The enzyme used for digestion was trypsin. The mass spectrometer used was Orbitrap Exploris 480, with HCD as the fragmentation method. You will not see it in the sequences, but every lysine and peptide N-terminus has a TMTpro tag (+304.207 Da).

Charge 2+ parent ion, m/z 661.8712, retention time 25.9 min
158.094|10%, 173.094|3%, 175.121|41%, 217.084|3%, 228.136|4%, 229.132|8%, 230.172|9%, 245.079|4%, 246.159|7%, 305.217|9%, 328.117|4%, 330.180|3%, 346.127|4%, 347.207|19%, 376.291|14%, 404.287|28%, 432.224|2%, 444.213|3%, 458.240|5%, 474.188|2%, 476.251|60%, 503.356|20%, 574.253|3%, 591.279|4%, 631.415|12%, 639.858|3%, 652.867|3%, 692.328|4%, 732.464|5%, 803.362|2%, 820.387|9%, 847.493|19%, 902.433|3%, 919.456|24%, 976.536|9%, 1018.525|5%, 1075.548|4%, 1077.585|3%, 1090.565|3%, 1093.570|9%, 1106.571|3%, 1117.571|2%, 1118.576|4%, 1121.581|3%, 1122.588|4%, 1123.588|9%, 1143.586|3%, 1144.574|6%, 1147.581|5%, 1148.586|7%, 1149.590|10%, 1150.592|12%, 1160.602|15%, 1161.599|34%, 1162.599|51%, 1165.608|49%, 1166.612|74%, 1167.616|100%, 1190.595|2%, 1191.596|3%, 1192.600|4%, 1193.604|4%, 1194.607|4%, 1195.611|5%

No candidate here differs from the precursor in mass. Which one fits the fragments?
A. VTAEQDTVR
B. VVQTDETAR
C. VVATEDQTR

Final answer: B, VVQTDETAR. b and y ion matches: 3 for A, 15 for B and 5 for C.

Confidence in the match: high, 99%
Identified fragments: y1 +R 175.121, y2 +A 246.159, y3 +T 347.207, y4 +E 476.251, y5 +D 591.279, y6 +T 692.328, y7 +Q 820.387, y8 +V 919.456, b1 +V 404.287, b2 +V 503.356, b3 +Q 631.415, b4 +T 732.464, b5 +D 847.493, b6 +E 976.536, b7 +T 1077.585, y1-NH3 158.094, y2-NH3 229.132, y3-NH3 330.180, y4-H2O 458.240, y5-NH3 574.253, y7-NH3 803.362, y8-NH3 902.433, a1 376.291, prec-H2O^2 652.867, internal TDE-H2O 328.117, internal TDE 346.127, internal VQTD 444.213, internal QTDE 474.188, whole tag 305.217